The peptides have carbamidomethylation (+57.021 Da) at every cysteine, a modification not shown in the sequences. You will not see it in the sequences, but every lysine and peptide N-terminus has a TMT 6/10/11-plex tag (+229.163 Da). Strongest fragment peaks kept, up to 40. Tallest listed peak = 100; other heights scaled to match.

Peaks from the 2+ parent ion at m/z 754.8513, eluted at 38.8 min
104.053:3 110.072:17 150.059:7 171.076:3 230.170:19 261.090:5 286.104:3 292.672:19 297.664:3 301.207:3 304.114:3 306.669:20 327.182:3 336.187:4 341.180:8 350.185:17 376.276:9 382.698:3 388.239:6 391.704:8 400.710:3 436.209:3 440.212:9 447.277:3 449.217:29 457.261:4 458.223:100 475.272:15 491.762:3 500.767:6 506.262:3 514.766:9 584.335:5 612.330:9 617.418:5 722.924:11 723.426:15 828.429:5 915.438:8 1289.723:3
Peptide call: ASSHSTDLMEAM (confidence 0.99)
Precursor mass error: +2.0 ppm; Matched intensity: 63%; Backbone bonds with an ion: 8 of 11; Source protein: Isoform M1 of Pyruvate kinase PKM (Pkm, P52480-2); Protein positions: 401-412; Organism: Mus musculus; Measured neutral mass: 1507.688 Da; Peptide ends: one end was not made by the enzyme; Residues whose order the peaks leave open: S5-T6, M9-A11
Fragment annotation:
104.053 3 imm M
110.072 17 imm H
150.059 7 y1
171.076 3 unassigned
230.170 19 whole tag
261.090 5 internal-ME
286.104 3 internal-STD-H2O
292.672 19 unassigned
297.664 3 unassigned
301.207 3 b1
304.114 3 internal-STD
306.669 20 unassigned
327.182 3 unassigned
336.187 4 unassigned
341.180 8 unassigned
350.185 17 unassigned
376.276 9 unassigned
382.698 3 unassigned
388.239 6 b2
391.704 8 b6-H2O 2+
400.710 3 b6 2+
436.209 3 unassigned
440.212 9 unassigned
447.277 3 a3
449.217 29 b7-H2O 2+
457.261 4 b3-H2O
458.223 100 b7 2+
475.272 15 b3
491.762 3 unassigned
500.767 6 unassigned
506.262 3 unassigned
514.766 9 b8 2+
584.335 5 a4
612.330 9 b4
617.418 5 unassigned
722.924 11 unassigned
723.426 15 unassigned
828.429 5 unassigned
915.438 8 b7
1289.723 3 unassigned

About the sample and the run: The sample comes from Mus musculus. Sample conditions: strain: C57BL/6 background; material: tibialis anterior muscle; health: mixed: healthy and Duchenne muscular dystrophy models; multiplexed genotypes: wild type, mdx, mdx52 (3 mice each); fraction: IEF fraction 40. Digestion was done with trypsin. MS instrument: Q Exactive | fragmentation: HCD.